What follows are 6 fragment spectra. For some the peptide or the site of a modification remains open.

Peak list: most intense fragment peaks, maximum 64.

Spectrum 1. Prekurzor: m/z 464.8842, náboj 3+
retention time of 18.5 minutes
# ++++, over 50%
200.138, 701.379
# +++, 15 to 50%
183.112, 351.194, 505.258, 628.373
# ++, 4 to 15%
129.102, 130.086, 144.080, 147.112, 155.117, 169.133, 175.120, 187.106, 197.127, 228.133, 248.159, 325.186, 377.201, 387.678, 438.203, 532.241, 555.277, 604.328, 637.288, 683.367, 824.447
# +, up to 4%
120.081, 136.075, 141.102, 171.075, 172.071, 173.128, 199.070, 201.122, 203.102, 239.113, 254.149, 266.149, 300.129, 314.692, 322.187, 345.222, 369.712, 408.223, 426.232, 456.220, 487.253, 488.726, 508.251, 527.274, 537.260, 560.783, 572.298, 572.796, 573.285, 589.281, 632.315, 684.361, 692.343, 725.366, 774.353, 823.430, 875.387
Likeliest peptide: ESLSTTHEGEFR [90%]
Monoisotopic mass: 1391.6317 Da
Measured neutral mass: 1391.631 Da
Labelled peaks: 532.241 -> y9++, 387.678 -> y6++, 175.120 -> y1, 637.288 -> y5, 438.203 -> y7++, 508.251 -> y4, 774.353 -> y6, 322.187 -> y2, 488.726 -> y8++, 120.081 -> immonium F, 875.387 -> y7, 199.070 -> b2-H2O

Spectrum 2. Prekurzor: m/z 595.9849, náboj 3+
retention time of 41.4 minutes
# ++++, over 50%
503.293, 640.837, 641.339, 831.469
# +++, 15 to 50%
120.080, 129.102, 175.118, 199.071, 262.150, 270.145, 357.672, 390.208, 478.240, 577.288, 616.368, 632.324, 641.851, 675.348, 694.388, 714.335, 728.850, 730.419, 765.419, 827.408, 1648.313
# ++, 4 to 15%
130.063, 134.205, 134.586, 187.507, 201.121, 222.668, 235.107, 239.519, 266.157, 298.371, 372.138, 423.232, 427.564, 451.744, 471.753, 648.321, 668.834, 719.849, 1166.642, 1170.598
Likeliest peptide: KHFWDIQTNIIQSR [99%]
Monoisotopic mass: 1784.9322 Da
Measured neutral mass: 1784.933 Da
Labelled peaks: 503.293 -> y4, 831.469 -> y7, 616.368 -> y5, 120.080 -> immonium F, 390.208 -> y3, 730.419 -> y6, 175.118 -> y1, 714.335 -> b5, 827.408 -> b6, 357.672 -> b5++, 262.150 -> y2, 478.240 -> b7++, 266.157 -> b2, 1170.598 -> y10-NH3, 471.753 -> y8-NH3++

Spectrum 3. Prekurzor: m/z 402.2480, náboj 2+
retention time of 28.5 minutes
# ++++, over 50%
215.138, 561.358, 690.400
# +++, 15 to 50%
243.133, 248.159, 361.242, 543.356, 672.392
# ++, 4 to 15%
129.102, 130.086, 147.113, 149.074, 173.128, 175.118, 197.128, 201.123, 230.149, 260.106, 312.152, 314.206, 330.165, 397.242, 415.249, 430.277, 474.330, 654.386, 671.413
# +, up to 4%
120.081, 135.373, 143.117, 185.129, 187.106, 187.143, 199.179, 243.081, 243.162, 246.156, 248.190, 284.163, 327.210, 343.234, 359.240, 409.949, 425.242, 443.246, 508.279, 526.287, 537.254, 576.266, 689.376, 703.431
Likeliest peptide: LESLLTK [90%] / LESLITK [10%]
Leucine and isoleucine cannot be told apart here.
Monoisotopic mass: 802.4800 Da
Measured neutral mass: 802.481 Da
Labelled peaks (first sequence): 561.358 -> y5, 215.138 -> a2, 690.400 -> y6, 248.159 -> y2, 243.133 -> b2, 672.392 -> y6-H2O, 361.242 -> y3, 201.123 -> int SL, 147.113 -> y1, 330.165 -> b3, 129.102 -> y1-H2O, 312.152 -> b3-H2O, 474.330 -> y4, 314.206 -> int SLL, 230.149 -> y2-H2O, 173.128 -> int SL-CO, 130.086 -> y1-NH3, 443.246 -> b4, 425.242 -> b4-H2O, 343.234 -> y3-H2O

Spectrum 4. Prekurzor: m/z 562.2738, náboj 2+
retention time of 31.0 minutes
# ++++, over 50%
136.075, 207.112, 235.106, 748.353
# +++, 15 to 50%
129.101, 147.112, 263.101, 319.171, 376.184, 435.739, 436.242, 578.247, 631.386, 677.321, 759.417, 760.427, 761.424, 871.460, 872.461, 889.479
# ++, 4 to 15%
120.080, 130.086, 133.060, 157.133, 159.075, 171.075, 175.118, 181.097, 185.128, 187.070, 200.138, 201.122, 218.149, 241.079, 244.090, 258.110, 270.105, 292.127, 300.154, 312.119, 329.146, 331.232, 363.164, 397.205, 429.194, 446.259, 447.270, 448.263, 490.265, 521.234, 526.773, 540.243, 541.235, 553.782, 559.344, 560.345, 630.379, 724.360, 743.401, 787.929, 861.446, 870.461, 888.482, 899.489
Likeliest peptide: DFIAVGSDSGR [99%]
Monoisotopic mass: 1122.5306 Da
Measured neutral mass: 1122.533 Da
Labelled peaks: 748.353 -> y8, 235.106 -> a2, 578.247 -> y6, 263.101 -> b2, 677.321 -> y7, 376.184 -> b3, 319.171 -> y3, 120.080 -> immonium F, 175.118 -> y1, 861.446 -> y9, 521.234 -> y5

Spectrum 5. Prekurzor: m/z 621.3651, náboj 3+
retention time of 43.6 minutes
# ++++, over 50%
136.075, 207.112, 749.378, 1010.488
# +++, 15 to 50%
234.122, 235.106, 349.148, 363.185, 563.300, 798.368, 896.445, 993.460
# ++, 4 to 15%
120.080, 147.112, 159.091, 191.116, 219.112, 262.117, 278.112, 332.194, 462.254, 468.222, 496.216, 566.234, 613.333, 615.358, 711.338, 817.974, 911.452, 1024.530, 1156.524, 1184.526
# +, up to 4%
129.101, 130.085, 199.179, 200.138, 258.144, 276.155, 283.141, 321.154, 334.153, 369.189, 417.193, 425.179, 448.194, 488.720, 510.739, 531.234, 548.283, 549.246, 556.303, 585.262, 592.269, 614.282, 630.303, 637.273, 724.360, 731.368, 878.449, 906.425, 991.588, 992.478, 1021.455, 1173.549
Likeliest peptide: QVLTRPLSLIQGPPGTGK [60%]
Measured neutral mass: 1861.073 Da
Labelled peaks: 147.112 -> y1, 615.358 -> precursor-H2O+++, 613.333 -> y7, 817.974 -> y16++, 129.101 -> y1-H2O, 200.138 -> a2, 130.085 -> y1-NH3, 991.588 -> b9-NH3, 724.360 -> y8-NH3, 556.303 -> y6

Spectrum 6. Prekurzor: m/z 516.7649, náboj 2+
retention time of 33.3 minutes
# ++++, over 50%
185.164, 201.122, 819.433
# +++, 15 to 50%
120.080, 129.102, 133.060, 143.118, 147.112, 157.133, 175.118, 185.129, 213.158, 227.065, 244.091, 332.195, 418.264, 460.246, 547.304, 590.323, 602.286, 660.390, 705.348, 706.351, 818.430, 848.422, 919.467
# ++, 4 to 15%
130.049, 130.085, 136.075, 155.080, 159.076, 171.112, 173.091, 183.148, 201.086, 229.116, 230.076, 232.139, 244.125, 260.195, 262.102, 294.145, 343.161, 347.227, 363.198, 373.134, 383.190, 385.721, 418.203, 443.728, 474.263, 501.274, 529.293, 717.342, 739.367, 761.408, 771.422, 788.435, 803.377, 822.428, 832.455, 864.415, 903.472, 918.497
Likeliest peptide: [+42.0106]-SDQLEASIK [99%]
Monoisotopic mass: 1031.5135 Da
Measured neutral mass: 1031.515 Da
Labelled peaks: 201.122 -> y4-NH3++, 660.390 -> y6, 129.102 -> y1-H2O, 547.304 -> y5, 147.112 -> y1, 227.065 -> b2-H2O, 418.264 -> y4, 130.085 -> y1-NH3, 373.134 -> b3, 347.227 -> y3, 771.422 -> y7-NH3, 529.293 -> y5-H2O, 260.195 -> y2, 130.049 -> b1, 385.721 -> y7-H2O++, 903.472 -> y8, 443.728 -> y8-NH3++

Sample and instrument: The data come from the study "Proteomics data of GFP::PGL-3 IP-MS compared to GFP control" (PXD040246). organism=Caenorhabditis elegans. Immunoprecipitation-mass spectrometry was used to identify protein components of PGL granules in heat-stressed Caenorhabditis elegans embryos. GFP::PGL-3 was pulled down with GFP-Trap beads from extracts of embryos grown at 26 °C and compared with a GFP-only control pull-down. Recorded for this sample: material: embryos; treatment: heat stress (26 °C); extract: GFP-Trap immunoprecipitation. Digestion was done with trypsin. Fragment spectra were generated by HCD and measured on Orbitrap Exploris 480.